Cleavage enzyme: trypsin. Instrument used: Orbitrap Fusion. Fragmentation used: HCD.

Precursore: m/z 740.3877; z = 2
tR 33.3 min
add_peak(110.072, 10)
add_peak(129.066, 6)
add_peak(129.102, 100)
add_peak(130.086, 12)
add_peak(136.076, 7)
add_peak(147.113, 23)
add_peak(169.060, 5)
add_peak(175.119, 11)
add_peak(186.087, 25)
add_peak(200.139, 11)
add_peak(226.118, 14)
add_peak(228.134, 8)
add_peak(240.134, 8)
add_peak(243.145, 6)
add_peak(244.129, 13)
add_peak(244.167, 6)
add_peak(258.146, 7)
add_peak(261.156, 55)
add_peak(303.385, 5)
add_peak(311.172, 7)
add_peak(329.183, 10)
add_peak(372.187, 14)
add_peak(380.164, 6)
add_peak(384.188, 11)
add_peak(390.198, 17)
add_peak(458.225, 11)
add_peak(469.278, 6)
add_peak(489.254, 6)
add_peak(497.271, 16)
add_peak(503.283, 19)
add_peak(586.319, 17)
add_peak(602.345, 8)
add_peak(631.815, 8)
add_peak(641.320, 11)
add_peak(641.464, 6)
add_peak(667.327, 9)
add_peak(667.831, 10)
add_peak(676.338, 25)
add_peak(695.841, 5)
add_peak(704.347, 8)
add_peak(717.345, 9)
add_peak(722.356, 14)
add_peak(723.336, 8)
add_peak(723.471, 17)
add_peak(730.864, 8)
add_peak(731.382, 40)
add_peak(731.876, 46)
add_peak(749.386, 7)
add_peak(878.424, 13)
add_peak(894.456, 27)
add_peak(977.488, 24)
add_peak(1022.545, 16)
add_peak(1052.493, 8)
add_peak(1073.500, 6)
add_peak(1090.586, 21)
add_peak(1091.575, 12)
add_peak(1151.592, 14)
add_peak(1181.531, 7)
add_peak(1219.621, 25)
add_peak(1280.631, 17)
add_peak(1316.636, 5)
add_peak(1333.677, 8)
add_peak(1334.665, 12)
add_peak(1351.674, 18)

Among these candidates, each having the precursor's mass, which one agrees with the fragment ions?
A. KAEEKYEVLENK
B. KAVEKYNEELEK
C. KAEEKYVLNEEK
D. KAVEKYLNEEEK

Candidate A: KAEEKYEVLENK. Number of matched b and y ions: 24 for A, 7 for B, 15 for C and 7 for D.

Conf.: confident, 99%
Assigned peaks:
m/z 129.102: y1-H2O+
m/z 261.156: y2+
m/z 731.876: parent-NH3++
m/z 731.382: y6+
m/z 894.456: y7+
m/z 1219.621: b10+
m/z 676.338: y11++
m/z 977.488: b8+
m/z 147.113: y1+
m/z 1090.586: b9+
m/z 503.283: y4+
m/z 1351.674: y11+
m/z 390.198: y3+
m/z 586.319: b5+
m/z 1280.631: y10+
m/z 1022.545: y8+
m/z 372.187: y3-H2O+
m/z 1151.592: y9+
m/z 244.129: y2-NH3+
m/z 878.424: b7+
m/z 130.086: y1-NH3+
m/z 1334.665: y11-NH3+
m/z 458.225: b4+
m/z 200.139: b2+
m/z 329.183: b3+
m/z 667.831: y11-NH3++
m/z 667.327: b11++
m/z 1333.677: b11+
m/z 602.345: y5+
m/z 631.815: y10-H2O++
m/z 240.134: int. EK-H2O
m/z 311.172: b3-H2O+
m/z 749.386: b6+
m/z 258.146: int. EK
m/z 136.076: immonium Y
m/z 243.145: y2-H2O+
m/z 489.254: b8++
m/z 1316.636: b11-NH3+